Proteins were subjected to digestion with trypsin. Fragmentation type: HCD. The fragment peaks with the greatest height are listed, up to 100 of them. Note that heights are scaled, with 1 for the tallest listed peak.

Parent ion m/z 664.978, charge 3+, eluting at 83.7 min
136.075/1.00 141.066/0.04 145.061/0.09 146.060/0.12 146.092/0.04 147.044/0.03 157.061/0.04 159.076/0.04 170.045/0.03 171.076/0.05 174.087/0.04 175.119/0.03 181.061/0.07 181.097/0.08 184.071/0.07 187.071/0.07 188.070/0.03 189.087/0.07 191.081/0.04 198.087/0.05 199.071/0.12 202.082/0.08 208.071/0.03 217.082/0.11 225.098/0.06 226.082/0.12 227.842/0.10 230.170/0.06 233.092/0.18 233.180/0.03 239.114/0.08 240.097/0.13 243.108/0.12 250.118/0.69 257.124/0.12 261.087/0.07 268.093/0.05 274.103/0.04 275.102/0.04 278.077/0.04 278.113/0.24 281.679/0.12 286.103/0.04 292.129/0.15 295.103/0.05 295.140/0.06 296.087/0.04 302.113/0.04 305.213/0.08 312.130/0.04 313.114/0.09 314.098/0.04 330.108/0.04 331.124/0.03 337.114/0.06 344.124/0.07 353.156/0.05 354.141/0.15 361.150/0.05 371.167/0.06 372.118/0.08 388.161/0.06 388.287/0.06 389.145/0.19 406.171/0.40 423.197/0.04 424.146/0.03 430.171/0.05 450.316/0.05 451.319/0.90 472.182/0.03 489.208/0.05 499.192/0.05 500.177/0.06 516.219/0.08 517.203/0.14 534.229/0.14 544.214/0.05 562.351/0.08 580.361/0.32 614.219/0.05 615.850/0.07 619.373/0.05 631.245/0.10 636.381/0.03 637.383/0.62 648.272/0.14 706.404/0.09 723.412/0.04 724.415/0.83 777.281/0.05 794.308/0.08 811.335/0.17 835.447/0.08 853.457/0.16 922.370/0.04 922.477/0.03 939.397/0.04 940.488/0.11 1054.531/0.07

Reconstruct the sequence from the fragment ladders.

From precursor m/z 664.978 and charge 3+, the neutral mass comes to 1991.912 Da.

The y series is read from the C-terminus and starts from water plus a proton (19.018):
y1 451.319: +432.301 = K(+304.21)
y2 580.361: +129.042 = E
y3 637.383: +57.022 = G
y4 724.415: +87.032 = S
y5 853.457: +129.042 = E
y6 940.488: +87.031 = S
y7 1054.531: +114.043 = N
The gap from the last y ion to the whole peptide (MH+) is 938.39, which corresponds to a gap that this step does not resolve

b fragments, read from the N-terminus, starting with one proton (1.007):
b2 278.113: +277.106 = a mass that would fit N + Y
b3 406.171: +128.058 = Q
b4 534.229: +128.058 = Q
b5 648.272: +114.043 = N
b6 811.335: +163.063 = Y
b7 939.397: +128.062 = Q

Reading, N- to C-terminus: [277.106 Da]QQNYQNSESGEK(+304.21) (unresolved stretches are given as masses).

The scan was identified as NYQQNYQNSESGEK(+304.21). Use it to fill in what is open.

277.106 = NY (calculated 277.106)
The whole peptide comes to 1991.915 Da, against 1991.912 measured.

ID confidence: 0.99
Peak annotations:
imm(Y): 136.075
internal-SG: 145.061
internal-GE-CO: 159.076
internal-NS-CO: 174.087
internal-NS-H2O: 184.071
internal-GE: 187.071
internal-SE-CO: 189.087
internal-SE-H2O: 199.071
internal-NS: 202.082
internal-SE: 217.082
internal-QN: 243.108
a2+: 250.118
internal-QQ: 257.124
b2-NH3+: 261.087
internal-ESG: 274.103
b2+: 278.113
y2-H2O++: 281.679
internal-YQ: 292.129
tag ion: 305.213
internal-NSE-H2O: 313.114
internal-NSE: 331.124
internal-QQN: 371.167
b3-H2O+: 388.161
b3-NH3+: 389.145
b3+: 406.171
y1+: 451.319
b4-H2O+: 516.219
b4-NH3+: 517.203
b4+: 534.229
y2-H2O+: 562.351
y2+: 580.361
y3-H2O+: 619.373
b5-NH3+: 631.245
y3+: 637.383
b5+: 648.272
y4-H2O+: 706.404
y4+: 724.415
b6-NH3+: 794.308
b6+: 811.335
y5-H2O+: 835.447
y5+: 853.457
b7-NH3+: 922.370
y6-H2O+: 922.477
b7+: 939.397
y6+: 940.488
y7+: 1054.531